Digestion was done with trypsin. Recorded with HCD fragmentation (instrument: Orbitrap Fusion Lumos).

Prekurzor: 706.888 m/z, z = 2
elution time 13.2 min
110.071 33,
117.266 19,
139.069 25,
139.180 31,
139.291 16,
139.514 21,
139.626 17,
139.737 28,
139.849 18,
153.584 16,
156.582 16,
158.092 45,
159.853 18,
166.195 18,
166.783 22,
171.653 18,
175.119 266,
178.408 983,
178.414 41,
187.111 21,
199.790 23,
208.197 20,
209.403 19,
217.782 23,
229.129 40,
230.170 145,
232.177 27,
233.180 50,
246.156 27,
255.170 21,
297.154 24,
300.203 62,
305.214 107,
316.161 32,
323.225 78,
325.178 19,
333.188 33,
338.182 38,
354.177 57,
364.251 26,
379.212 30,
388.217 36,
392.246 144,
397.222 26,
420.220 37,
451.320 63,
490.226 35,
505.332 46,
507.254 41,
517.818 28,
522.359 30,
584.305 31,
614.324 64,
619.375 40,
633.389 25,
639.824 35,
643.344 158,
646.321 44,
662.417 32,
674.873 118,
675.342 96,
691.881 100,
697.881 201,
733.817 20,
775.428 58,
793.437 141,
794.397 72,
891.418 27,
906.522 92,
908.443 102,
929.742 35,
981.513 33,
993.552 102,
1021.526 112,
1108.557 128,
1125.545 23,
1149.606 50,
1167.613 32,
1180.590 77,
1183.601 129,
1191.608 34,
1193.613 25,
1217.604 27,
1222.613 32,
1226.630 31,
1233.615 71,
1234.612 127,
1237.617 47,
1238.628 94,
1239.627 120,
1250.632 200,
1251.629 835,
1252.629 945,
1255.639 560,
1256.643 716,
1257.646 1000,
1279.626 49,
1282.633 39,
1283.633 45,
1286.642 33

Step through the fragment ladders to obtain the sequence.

Neutral mass 1411.761 Da (precursor m/z 706.888, 2+).

y series, C-terminal residue first, counted from water plus a proton (19.018):
y1 175.119: +156.101 = R
y2 246.156: +71.037 = A
y3 333.188: +87.032 = S
y4 420.220: +87.032 = S
y5 507.254: +87.034 = S
y(n) 794.397: +287.143 = a mass that would fit M + R, or T + W
y(n) 908.443: +114.046 = N
y(n) 1021.526: +113.083 = L/I
Intact peptide (MH+) less the final y ion: 391.24 = S with the terminal +304.21

We read the b series from the N-terminus, starting from a proton (1.007):
b1 392.246: +391.239 = S with the terminal +304.21
b2 505.332: +113.086 = L/I
b3 619.375: +114.043 = N
b5 793.437: +174.062 = possibly S + S
b6 906.522: +113.085 = L/I
b7 993.552: +87.030 = S
b9 1167.613: +174.061 = possibly S + S
What is left from the last b ion to MH+ less water: 227.15 = a mass that would fit A + R, or L/I + N, or Q + V

From these steps alone: [TMTpro]-SLN<174.062>LSSSAR. Any L could be I.

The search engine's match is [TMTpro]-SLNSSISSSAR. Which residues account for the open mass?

174.062: SS, 174.064 by calculation
Peptide mass: 1411.759 Da (calculated).

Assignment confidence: secure
Explained peaks: 175.12 is y1; 246.16 is y2; 333.19 is y3; 420.22 is y4; 507.25 is y5; 794.40 is y8; 908.44 is y9; 1021.53 is y10; 392.25 is b1; 505.33 is b2; 619.38 is b3; 793.44 is b5; 906.52 is b6; 993.55 is b7; 1167.61 is b9; 158.09 is y1-NH3; 229.13 is y2-NH3; 316.16 is y3-NH3; 490.23 is y5-NH3; 891.42 is y9-NH3; 775.43 is b5-H2O; 1149.61 is b9-H2O; 364.25 is a1; 697.88 is prec-H2O^2; 305.21 is intact tag